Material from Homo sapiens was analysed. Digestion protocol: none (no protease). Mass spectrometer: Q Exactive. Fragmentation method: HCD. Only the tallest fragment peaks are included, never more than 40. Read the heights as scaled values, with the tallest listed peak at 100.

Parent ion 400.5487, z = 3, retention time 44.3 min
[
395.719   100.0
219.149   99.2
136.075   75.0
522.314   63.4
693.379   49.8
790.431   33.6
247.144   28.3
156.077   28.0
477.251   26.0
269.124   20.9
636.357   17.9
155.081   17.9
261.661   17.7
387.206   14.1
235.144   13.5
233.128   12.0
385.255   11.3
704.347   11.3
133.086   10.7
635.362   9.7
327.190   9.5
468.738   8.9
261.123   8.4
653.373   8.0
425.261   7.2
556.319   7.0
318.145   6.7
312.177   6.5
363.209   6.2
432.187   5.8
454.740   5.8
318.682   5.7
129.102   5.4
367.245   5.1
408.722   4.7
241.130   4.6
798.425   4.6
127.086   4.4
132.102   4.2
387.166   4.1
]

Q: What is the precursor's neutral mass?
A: Using (m/z − 1.00728) × 3, the mass is 1198.624 Da.

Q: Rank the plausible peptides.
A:
#1 FVYPGNPLRH (very high, 99%)

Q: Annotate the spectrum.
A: 156.077 -> y1 | 312.177 -> y2 | 425.261 -> y3 | 522.314 -> y4 | 261.661 -> y4^2 | 636.357 -> y5 | 318.682 -> y5^2 | 693.379 -> y6 | 790.431 -> y7 | 395.719 -> y7^2 | 477.251 -> y8^2 | 247.144 -> b2 | 387.206 -> y7-17^2 | 468.738 -> y8-17^2 | 219.149 -> a2 | 127.086 -> internal-PG-28 | 155.081 -> internal-PG | 233.128 -> internal-YP-28 | 261.123 -> internal-YP | 269.124 -> internal-PGN | 318.145 -> internal-YPG | 367.245 -> internal-PLR | 432.187 -> internal-YPGN | 635.362 -> internal-PGNPLR | 136.075 -> Y immonium

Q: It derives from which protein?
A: Constitutive coactivator of peroxisome proliferator-activated receptor gamma (FAM120B, Q96EK7), residues 651 to 660.

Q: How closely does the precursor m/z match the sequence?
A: Calc. m/z 400.5489, error -0.4 ppm.

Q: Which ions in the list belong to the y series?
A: y1, y2, y3, y4, y5, y6, y7 and y8.